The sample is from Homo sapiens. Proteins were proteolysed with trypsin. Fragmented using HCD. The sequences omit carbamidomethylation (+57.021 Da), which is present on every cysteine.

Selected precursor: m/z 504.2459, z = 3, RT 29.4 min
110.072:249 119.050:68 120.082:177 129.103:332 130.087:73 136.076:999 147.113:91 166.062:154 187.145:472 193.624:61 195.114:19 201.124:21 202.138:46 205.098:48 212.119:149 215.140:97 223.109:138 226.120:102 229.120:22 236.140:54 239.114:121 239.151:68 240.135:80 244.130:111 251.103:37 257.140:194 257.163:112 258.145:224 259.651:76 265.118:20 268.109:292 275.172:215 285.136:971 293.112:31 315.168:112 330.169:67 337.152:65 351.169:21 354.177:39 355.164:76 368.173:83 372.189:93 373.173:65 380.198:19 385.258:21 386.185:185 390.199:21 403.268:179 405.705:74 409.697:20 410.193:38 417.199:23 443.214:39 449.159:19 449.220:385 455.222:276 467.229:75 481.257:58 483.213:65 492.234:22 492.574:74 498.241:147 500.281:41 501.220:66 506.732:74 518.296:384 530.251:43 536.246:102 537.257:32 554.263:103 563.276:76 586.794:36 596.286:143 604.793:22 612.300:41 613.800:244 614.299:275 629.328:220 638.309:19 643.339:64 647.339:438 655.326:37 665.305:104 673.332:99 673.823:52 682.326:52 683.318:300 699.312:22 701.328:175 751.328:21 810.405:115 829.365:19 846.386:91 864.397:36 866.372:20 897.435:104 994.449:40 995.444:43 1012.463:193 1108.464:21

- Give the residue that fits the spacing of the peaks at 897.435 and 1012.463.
  The interval measures 115.028 and matches aspartate (D), residue mass 115.027.

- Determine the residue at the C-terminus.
  Lysine, symbol K.

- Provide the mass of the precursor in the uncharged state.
  From (m/z − 1.00728) × 3 we get 1509.716 Da.

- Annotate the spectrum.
  - y1, 147.113
- y2, 275.172
- y3, 403.268
- y3++, 202.138
- y4, 518.296
- y4++, 259.651
- y5, 647.339
- y6, 810.405
- y6++, 405.705
- y7, 897.435
- y7++, 449.220
- y8, 1012.463
- y8++, 506.732
- y9++, 563.276
- y10++, 613.800
- y11++, 682.326
- y11+++, 455.222
- b2, 285.136
- b3, 386.185
- b5, 614.299
- b6, 701.328
- b6++, 351.169
- b7, 864.397
- b9, 1108.464
- y1-H2O, 129.103
- y1-NH3, 130.087
- y2-H2O, 257.163
- y2-NH3, 258.145
- y3-H2O, 385.258
- y3-NH3++, 193.624
- y4-H2O, 500.281
- y5-H2O, 629.328
- y5-H2O++, 315.168
- y8-H2O, 994.449
- y8-NH3, 995.444
- y10-H2O++, 604.793
- y11-H2O++, 673.332
- y11-NH3++, 673.823
- b3-H2O, 368.173
- b4-H2O, 481.257
- b5-H2O, 596.286
- b6-H2O, 683.318
- b7-H2O, 846.386
- a2, 257.140
- precursor-H2O+++, 498.241
- int TL-CO, 187.145
- int LD-CO, 201.124
- int TL, 215.140
- int SY-CO, 223.109
- int LD, 229.120
- int HT, 239.114
- int DK, 244.130
- int SY, 251.103
- int YE-CO, 265.118
- int YE, 293.112
- int TLD, 330.169
- int EDK-H2O, 355.164
- int DKQ, 372.189
- int EDK, 373.173
- int TLDS, 417.199
- int HTLD, 467.229
- H immonium, 110.072
- F immonium, 120.082
- Y immonium, 136.076

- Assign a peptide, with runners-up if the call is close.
  FHTLDSYEDKQK
Certainty: confident, 99%